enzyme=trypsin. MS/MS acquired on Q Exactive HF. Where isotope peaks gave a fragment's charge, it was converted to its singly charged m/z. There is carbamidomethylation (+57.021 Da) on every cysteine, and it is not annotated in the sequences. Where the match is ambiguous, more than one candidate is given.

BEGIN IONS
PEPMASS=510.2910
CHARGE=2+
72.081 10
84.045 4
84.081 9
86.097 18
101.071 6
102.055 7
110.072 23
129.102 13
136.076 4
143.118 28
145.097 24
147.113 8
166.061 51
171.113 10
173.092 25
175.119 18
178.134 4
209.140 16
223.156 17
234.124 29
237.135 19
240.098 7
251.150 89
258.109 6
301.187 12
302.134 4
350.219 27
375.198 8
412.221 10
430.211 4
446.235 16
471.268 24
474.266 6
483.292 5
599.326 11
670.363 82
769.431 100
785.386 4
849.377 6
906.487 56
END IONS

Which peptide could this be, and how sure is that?
IHVAQPQAR
Chance of being right: 0.99

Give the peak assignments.
175.12: y1 +R, 471.27: y4 +PQA, 599.33: y5 +Q, 670.36: y6 +A, 769.43: y7 +V, 906.49: y8 +H, 251.15: b2 +IH, 350.22: b3 +V, 223.16: a2, 143.12: VA-CO internal, 171.11: VA internal, 209.14: HV-CO internal, 237.14: HV internal, 72.08: imm V, 84.05: imm Q-NH3, 86.10: imm L/I, 101.07: imm Q, 110.07: imm H

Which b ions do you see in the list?
b2 and b3.

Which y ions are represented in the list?
y1, y4, y5, y6, y7 and y8.